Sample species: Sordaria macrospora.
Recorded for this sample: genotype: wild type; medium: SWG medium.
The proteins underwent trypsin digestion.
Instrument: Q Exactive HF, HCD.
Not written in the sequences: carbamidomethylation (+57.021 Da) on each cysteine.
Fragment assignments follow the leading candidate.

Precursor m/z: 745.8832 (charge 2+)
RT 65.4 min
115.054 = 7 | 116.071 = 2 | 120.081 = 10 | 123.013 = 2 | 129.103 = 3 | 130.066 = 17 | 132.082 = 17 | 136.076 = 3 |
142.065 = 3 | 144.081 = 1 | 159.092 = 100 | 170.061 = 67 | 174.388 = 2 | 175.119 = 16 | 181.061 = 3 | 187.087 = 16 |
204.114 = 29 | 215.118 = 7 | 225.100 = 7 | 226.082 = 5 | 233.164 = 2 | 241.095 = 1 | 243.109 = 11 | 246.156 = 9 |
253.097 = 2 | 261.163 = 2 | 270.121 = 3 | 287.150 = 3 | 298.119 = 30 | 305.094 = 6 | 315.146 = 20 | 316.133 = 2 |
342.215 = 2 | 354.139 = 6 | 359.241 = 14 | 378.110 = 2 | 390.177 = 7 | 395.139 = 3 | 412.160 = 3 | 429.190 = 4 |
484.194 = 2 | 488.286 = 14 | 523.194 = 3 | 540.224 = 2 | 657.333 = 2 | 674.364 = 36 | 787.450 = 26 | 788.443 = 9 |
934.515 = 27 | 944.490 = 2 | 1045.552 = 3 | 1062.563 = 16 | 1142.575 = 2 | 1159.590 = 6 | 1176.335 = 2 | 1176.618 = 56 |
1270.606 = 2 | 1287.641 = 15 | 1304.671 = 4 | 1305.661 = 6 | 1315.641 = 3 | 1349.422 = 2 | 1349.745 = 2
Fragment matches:
- 159.092: imm W
- 1176.618: y9
- 674.364: y5
- 298.119: b2-NH3
- 934.515: y7
- 787.450: y6
- 315.146: b2
- 1062.563: y8
- 175.119: y1
- 1287.641: y10-NH3
- 359.241: y3
- 488.286: y4
- 243.109: internal QN
- 120.081: imm F
- 246.156: y2
- 390.177: internal NQF
- 1159.590: y9-NH3
- 429.190: b3
- 1304.671: y10
- 412.160: b3-NH3
- 1045.552: y8-NH3
- 287.150: a2
- 540.224: b4-NH3
- 657.333: y5-NH3
- 233.164: internal FI-CO
- 342.215: y3-NH3
- 261.163: internal FI
- 316.133: internal WE
Top hit: WQNQFIWELAR
ID confidence: 99%
Other possibilities: n/a
Chemical formula: C71H99N19O17
Calculated mass: 1489.7466 Da
Explained intensity: 64%
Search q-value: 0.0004
Protein match: Hemerythrin-like domain-containing protein (SMACR_07679, A0A8S8ZVJ3)
Location: 79-89
Protein's organism: Sordaria macrospora